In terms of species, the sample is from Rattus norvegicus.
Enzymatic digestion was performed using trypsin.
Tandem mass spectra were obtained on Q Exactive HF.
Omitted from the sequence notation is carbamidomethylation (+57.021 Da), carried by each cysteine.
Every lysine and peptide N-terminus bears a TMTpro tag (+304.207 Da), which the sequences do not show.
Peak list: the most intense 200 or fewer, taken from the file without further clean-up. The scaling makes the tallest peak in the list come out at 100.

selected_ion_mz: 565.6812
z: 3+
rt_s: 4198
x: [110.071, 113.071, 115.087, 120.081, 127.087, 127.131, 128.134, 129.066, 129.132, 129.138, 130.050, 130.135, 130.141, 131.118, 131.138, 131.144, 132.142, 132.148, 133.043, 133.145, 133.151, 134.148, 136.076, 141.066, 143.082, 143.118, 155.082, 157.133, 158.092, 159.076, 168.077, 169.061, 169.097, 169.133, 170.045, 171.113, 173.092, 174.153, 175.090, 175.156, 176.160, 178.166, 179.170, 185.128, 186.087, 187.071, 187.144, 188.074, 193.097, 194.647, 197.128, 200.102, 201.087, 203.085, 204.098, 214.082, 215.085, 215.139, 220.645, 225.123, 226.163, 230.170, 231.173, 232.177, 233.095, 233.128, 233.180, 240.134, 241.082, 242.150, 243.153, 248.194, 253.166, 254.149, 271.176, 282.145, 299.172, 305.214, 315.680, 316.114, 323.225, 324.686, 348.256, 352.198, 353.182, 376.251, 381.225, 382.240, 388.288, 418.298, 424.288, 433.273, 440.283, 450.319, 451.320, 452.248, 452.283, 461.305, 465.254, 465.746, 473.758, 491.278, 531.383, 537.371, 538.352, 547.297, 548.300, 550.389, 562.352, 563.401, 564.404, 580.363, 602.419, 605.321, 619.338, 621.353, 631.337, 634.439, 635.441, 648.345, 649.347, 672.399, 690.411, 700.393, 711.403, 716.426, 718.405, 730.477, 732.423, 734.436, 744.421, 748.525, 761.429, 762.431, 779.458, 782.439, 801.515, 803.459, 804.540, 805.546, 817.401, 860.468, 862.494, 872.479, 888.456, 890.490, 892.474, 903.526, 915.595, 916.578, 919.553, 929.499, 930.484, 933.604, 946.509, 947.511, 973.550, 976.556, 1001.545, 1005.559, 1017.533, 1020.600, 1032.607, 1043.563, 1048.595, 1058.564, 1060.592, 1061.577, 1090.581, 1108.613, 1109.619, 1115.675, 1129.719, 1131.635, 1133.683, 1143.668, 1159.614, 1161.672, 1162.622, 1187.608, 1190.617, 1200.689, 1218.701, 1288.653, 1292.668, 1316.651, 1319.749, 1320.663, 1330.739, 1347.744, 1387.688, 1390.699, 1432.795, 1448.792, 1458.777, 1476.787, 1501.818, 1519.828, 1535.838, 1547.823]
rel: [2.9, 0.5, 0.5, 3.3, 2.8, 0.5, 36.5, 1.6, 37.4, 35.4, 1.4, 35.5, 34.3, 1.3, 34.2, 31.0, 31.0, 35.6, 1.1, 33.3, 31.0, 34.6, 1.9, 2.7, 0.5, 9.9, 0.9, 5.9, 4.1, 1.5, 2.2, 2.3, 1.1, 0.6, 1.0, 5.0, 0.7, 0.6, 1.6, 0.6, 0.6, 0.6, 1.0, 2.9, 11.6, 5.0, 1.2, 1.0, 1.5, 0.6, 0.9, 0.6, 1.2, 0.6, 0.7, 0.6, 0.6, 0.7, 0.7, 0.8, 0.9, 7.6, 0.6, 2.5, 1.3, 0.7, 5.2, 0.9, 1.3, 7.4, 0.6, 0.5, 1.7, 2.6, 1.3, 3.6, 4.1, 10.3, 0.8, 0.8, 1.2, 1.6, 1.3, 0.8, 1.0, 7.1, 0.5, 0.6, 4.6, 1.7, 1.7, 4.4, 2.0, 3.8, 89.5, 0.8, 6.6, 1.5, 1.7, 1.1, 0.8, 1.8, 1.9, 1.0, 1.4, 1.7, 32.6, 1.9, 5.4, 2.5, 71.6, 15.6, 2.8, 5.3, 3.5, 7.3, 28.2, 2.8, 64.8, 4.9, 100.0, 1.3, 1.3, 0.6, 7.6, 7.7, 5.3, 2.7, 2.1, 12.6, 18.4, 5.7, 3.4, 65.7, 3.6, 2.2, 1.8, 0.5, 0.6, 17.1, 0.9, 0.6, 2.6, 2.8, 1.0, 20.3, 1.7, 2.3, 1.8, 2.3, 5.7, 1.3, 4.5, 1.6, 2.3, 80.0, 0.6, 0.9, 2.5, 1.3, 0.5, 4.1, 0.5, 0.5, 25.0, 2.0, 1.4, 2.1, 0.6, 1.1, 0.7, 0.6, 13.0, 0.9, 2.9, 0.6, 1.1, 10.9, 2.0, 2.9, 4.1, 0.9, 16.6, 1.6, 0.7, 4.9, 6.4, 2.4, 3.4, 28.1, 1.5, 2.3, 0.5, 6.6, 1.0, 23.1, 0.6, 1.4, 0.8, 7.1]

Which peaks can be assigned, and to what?
451.320,y1 +K
226.163,y1^2
635.441,y3 +AL
748.525,y4 +I
805.546,y5 +G
933.604,y6 +Q
376.251,b1 +A
433.273,b2 +G
548.300,b3 +D
649.347,b4 +T
762.431,b5 +L
890.490,b6 +Q
947.511,b7 +G
1060.592,b8 +I
1131.635,b9 +A
916.578,y6-NH3
1129.719,y8-H2O
631.337,b4-H2O
744.421,b5-H2O
872.479,b6-H2O
929.499,b7-H2O
930.484,b7-NH3
1043.563,b8-NH3
348.256,a1
621.353,a4
734.436,a5
862.494,a6
1032.607,a8
143.118,int(GI-CO)
157.133,int(IA-CO)
158.092,int(QG-CO)
171.113,int(GI)
185.128,int(IA)
186.087,int(QG)
187.144,int(TL-CO)
197.128,int(TL-H2O)
215.139,int(TL)
242.150,int(LQ)
299.172,int(LQG)
305.214,intact tag
127.131,reporter
128.134,reporter
129.132,reporter
129.138,reporter
130.135,reporter
130.141,reporter
131.138,reporter
131.144,reporter
132.142,reporter
132.148,reporter
133.145,reporter
133.151,reporter
134.148,reporter
243.153,int(LQ)+i

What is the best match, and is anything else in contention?
AGDTLQGIALK
Reliability: 99%

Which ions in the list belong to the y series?
y1, y3, y4, y5 and y6.

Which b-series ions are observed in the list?
b1, b2, b3, b4, b5, b6, b7, b8 and b9.

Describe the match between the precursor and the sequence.
Theoretical m/z = 565.6814, thus error = -0.4 ppm.